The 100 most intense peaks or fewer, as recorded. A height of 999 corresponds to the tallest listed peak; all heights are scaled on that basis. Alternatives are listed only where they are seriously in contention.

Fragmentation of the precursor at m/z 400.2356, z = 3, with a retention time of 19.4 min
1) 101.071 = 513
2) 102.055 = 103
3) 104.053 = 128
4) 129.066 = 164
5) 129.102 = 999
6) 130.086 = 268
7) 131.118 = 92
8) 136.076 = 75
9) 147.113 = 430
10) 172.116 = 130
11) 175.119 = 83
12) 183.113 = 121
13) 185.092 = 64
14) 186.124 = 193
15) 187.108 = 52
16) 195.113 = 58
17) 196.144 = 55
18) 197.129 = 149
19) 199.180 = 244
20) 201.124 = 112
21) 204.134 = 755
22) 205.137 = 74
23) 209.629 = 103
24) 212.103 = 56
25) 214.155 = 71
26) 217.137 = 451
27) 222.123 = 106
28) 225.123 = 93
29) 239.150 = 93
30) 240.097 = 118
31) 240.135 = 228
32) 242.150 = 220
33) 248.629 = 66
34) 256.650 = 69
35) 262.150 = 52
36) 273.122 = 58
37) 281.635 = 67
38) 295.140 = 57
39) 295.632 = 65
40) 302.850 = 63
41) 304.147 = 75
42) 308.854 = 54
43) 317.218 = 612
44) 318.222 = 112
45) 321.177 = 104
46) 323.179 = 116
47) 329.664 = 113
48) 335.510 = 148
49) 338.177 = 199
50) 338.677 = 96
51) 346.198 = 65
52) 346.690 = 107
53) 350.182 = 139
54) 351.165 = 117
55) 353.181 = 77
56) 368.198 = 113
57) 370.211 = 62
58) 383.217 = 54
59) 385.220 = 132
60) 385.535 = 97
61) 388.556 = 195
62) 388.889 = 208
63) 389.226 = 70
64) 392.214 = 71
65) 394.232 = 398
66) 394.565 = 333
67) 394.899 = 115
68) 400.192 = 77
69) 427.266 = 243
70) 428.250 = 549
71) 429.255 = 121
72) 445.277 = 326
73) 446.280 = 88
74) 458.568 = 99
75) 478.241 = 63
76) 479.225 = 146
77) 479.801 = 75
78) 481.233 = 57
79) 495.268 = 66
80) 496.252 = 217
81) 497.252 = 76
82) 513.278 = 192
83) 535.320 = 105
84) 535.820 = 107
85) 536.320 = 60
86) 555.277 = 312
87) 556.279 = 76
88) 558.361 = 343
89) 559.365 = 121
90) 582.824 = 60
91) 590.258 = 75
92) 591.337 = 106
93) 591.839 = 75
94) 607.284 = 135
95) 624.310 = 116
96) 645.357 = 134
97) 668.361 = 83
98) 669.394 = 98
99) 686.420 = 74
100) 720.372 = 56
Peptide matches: {"QKQQQLQLGK": 0.99}
Theoretical neutral mass: 1197.6830 Da
Protein's organism: Homo sapiens
Neutral mass: 1197.685 Da
Order not shown by the fragments: K2-Q3
What each peak is: 101.071 a1, 129.102 y1-H2O, 130.086 y1-NH3, 147.113 y1, 186.124 y2-H2O, 187.108 y2-NH3, 204.134 y2, 205.137 y2 isotope, 214.155 internal QL-CO, 239.150 b2-H2O, 240.135 b2-NH3, 242.150 internal QL, 248.629 b4-NH3^2+, 317.218 y3, 318.222 y3 isotope, 370.211 internal QQL, 385.220 b3, 394.232 prec-H2O^3+, 394.565 prec-H2O^3+ isotope, 394.899 prec-H2O^3+ 2nd isotope, 427.266 y4-H2O, 428.250 y4-NH3, 429.255 y4-NH3 isotope, 445.277 y4, 446.280 y4 isotope, 495.268 b4-H2O, 496.252 b4-NH3, 497.252 b4-NH3 isotope, 513.278 b4, 535.820 y9^2+, 536.320 y9^2+ isotope, 558.361 y5, 559.365 y5 isotope, 624.310 b5-NH3, 669.394 y6-NH3, 686.420 y6

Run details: Species of origin: Homo sapiens. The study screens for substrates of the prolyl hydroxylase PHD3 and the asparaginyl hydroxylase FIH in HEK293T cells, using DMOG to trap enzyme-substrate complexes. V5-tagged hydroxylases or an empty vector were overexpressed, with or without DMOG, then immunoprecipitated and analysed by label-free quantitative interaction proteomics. Experimental condition: strain: HEK293T; medium: DMEM with 10% fetal calf serum and 2 mM glutamine; method: Q Exactive, HCD, label-free. Proteolysis was carried out with trypsin. Fragmentation = HCD.